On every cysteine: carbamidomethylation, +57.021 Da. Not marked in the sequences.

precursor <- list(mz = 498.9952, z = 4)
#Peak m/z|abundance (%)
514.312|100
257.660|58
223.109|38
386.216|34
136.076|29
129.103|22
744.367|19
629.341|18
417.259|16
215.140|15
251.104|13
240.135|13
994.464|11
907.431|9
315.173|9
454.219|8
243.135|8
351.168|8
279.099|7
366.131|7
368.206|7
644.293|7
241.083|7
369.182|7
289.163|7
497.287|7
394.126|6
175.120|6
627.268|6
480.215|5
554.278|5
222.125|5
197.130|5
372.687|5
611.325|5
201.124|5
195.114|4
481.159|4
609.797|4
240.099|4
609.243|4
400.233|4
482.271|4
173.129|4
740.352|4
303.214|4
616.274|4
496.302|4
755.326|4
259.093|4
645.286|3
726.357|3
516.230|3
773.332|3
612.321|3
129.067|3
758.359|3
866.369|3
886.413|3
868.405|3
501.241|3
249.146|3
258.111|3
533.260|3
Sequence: IEKEEEQLSYDDPNRK, high
PTMs: none | Molecular formula: C84H133N23O33 | Theoretical neutral mass: 1991.9436 Da | Precursor mass error: +4.0 ppm | Intensity explained: 77% | Bond coverage: 10 of 15 | Protein's organism: Homo sapiens | Neutral mass: 1991.952 Da | Residues whose order the peaks leave open: I1-E2, K3-E6, R15-K16
Assignments:
129.103  y1-H2O
136.076  immonium Y
173.129  int(LS-CO)
201.124  int(LS)
215.140  a2
223.109  int(SY-CO)
240.099  int(EQ-H2O)
241.083  int(EE-H2O)
243.135  b2
249.146  y4-NH3++
251.104  int(SY)
257.660  y4++
258.111  int(EQ)
259.093  int(EE)
279.099  int(YD)
303.214  y2
315.173  y5++
366.131  int(SYD)
368.206  int(PNR)
372.687  y6++
394.126  int(YDD)
400.233  y3-NH3
417.259  y3
454.219  y7++
481.159  int(SYDD)
496.302  y4-H2O
497.287  y4-NH3
514.312  y4
516.230  int(EKEE)
554.278  y9++
609.797  y10-NH3++
611.325  y5-H2O
629.341  y5
726.357  y6-H2O
740.352  b6-H2O
744.367  y6
758.359  b6
868.405  b7-H2O
886.413  b7
907.431  y7
994.464  y8

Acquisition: Biological source: Homo sapiens. Proteins were subjected to digestion with trypsin. Ions fragmented via HCD.